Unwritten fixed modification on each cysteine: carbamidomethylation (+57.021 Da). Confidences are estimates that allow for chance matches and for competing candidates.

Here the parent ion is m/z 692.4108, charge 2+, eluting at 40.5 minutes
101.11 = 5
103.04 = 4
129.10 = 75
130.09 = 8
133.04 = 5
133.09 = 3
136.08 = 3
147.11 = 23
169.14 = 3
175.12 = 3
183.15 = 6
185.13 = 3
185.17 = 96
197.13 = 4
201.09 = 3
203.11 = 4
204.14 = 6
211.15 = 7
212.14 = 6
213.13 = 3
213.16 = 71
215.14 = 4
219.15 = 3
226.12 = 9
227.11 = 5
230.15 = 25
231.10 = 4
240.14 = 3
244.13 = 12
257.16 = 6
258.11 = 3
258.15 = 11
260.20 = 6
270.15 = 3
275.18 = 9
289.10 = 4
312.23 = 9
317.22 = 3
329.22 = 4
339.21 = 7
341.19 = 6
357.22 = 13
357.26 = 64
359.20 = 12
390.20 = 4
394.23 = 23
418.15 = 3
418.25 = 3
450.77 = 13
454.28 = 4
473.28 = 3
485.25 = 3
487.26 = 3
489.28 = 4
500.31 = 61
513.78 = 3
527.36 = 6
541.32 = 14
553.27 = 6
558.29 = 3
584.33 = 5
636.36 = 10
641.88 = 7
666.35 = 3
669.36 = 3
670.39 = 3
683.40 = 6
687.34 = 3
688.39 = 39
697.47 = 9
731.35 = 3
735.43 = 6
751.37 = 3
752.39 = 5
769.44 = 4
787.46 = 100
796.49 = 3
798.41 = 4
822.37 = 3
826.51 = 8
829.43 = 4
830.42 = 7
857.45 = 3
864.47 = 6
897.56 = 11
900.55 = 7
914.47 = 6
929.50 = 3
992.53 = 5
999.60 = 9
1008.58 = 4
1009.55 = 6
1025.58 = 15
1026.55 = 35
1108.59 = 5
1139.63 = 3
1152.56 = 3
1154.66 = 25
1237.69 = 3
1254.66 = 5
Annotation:
147.11: y1 +K
260.20: y2 +L
357.26: y3 +P
527.36: y5 +GI
697.47: y7 +GL
826.51: y8 +E
897.56: y9 +A
1154.66: y11 +EQ
641.88: y12²⁺ +K
230.15: b2 +TK
359.20: b3 +E
487.26: b4 +Q
558.29: b5 +A
687.34: b6 +E
857.45: b8 +GL
914.47: b9 +G
1237.69: b12 +IPL
129.10: y1-H2O
130.09: y1-NH3
1008.58: y10-NH3
212.14: b2-H2O
213.13: b2-NH3
341.19: b3-H2O
1009.55: b10-H2O
683.40: prec-H2O²⁺
258.11: internal AEG
101.11: imm(K)
Likeliest peptide: TKEQAEGLGIPLK
Conf.: very likely
Next best: n/a
Calculated mass: 1382.7769 Da
Precursor mass error: +21.7 ppm
Intensity explained: 31%
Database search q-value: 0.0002
Organism: Carnobacterium divergens

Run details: Recorded for this sample: material: bacterial cells; medium: meat simulation medium; time: exponential growth phase. Proteolysis: trypsin. These are HCD spectra acquired on Q Exactive HF-X.